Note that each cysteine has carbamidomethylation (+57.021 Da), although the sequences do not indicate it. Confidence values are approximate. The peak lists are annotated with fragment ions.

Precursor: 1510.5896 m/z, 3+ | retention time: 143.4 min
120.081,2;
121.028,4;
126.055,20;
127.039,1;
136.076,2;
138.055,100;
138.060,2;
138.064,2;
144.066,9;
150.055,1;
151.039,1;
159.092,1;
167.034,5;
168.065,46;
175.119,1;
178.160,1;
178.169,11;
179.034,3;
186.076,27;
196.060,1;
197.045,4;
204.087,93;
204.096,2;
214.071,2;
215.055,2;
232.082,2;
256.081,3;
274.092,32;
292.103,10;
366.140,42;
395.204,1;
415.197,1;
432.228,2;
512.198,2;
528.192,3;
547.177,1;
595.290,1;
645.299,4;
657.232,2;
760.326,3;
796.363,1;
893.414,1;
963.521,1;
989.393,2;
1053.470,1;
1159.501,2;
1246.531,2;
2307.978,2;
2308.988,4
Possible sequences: unassigned
Measured neutral mass: 4528.747 Da

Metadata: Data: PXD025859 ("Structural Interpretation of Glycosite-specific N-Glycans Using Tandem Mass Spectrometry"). The study develops StrucGP, an algorithm for interpreting site-specific N-glycan structures on intact glycopeptides from tandem mass spectra. Intact glycopeptides from mouse brain, Drosophila cells and a mixture of four standard glycoproteins were analysed, using different combinations of desalting and enrichment columns and exoglycosidase digestions (sialidase, fucosidase, hexosaminidase, galactosidase) to validate the structure assignments. The sample: organism: Mus musculus; material: brain; treatment: untreated; extract: C18 desalting, MAX then HILIC glycopeptide enrichment. Digestion enzyme: trypsin. Fragmentation was carried out by HCD, with Orbitrap Fusion Lumos as the instrument.